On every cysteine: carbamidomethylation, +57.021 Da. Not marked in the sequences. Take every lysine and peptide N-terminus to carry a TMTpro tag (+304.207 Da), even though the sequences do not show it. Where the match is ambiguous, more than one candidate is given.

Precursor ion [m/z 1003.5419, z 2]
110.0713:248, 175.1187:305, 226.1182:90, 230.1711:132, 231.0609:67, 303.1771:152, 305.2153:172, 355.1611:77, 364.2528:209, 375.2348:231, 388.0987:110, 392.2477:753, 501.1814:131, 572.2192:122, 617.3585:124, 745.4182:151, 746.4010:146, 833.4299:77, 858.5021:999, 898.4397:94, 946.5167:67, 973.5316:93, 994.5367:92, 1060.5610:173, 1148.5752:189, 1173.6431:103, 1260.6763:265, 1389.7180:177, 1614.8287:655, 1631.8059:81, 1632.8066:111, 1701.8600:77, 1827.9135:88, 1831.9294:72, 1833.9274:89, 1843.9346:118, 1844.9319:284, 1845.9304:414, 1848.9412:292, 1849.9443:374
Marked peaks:
175.1187 y1+ +R
375.2348 y3+ +SL
745.4182 y7+
858.5021 y8+ +L
973.5316 y9+ +D
1060.5610 y10+ +S
1173.6431 y11+ +L
1260.6763 y12+ +S
1614.8287 y15+ +PQE
392.2477 b1+ +S
617.3585 b3+ +PQ
746.4010 b4+ +E
833.4299 b5+ +S
946.5167 b6+ +L
1148.5752 b8+ +SD
1389.7180 b11+ +LGA
1701.8600 b14-NH3+
364.2528 a1+
994.5367 precursor-H2O++
226.1182 int PQ
355.1611 int PQE
305.2153 whole tag
Putative peptide: SPQESLSDLGAIESLR (0.99)
Elemental formula: C79[13C]7H145N21[15N]2O31 | Monoisotopic mass: 2005.0652 Da | Precursor error: +2.0 ppm | Protein's organism: Homo sapiens | Neutral mass: 2005.069 Da

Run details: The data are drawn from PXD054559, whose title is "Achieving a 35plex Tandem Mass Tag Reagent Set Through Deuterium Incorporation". Sample species: Homo sapiens. Recorded for this sample: material: cells. Proteolytic enzyme: trypsin. For these spectra the fragmentation method was HCD.